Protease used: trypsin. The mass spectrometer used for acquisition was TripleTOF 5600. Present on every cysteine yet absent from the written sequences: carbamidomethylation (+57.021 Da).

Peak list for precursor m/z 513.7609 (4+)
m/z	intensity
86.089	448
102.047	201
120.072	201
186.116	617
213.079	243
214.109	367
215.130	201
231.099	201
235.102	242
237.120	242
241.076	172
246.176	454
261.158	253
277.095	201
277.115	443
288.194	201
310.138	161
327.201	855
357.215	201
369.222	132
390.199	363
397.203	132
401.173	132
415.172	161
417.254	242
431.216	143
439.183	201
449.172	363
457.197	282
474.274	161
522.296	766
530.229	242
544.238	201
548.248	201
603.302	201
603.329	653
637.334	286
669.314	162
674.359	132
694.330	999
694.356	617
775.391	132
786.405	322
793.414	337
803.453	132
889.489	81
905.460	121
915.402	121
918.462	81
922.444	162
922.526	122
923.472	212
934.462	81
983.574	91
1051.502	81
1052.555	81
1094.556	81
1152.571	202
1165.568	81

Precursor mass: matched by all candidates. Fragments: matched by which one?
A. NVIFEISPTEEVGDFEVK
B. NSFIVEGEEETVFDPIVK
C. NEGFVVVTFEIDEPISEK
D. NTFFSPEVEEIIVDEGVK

It is A, NVIFEISPTEEVGDFEVK.

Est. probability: 99%
Annotation: 246.176: y2 | 327.201: b3 | 357.215: y3-H2O | 390.199: int IFE | 397.203: y7^2+ | 474.274: b4 | 522.296: y4 | 603.302: b5 | 694.330: y6 | 775.391: y7-H2O | 786.405: b7-NH3 | 793.414: y7 | 922.444: y8 | 1051.502: y9